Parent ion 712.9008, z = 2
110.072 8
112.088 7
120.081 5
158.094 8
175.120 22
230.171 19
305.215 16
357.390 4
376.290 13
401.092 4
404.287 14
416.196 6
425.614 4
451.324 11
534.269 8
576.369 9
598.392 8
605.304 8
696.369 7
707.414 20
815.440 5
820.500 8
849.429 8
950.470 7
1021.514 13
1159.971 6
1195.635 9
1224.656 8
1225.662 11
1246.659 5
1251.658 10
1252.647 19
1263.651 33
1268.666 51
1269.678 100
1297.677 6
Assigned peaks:
112.088: Imm-R-NH3
158.094: y1-NH3
175.120: y1
305.215: intact tag
376.290: a1
404.287: b1
416.196: y4-NH3
534.269: y5
576.369: b3
605.304: y6
707.414: b4
820.500: b5
849.429: y8
950.470: y9
1021.514: y10
Best hit: (+304.21)-VATMLATGSNR
Certainty: 99%
Close rivals: none found
Elemental formula: C53[13C]7H106N16[15N]2O19S
Theoretical neutral mass: 1423.7778 Da
Bond coverage: 7 of 10
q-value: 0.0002
Neutral mass: 1423.787 Da
Order taken from the database: T7-N10

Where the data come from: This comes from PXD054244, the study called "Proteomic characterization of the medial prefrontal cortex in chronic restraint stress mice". Source species: Mus musculus. Sample conditions: material: medial prefrontal cortex. Digestion: trypsin. The instrument used was Orbitrap Fusion Lumos.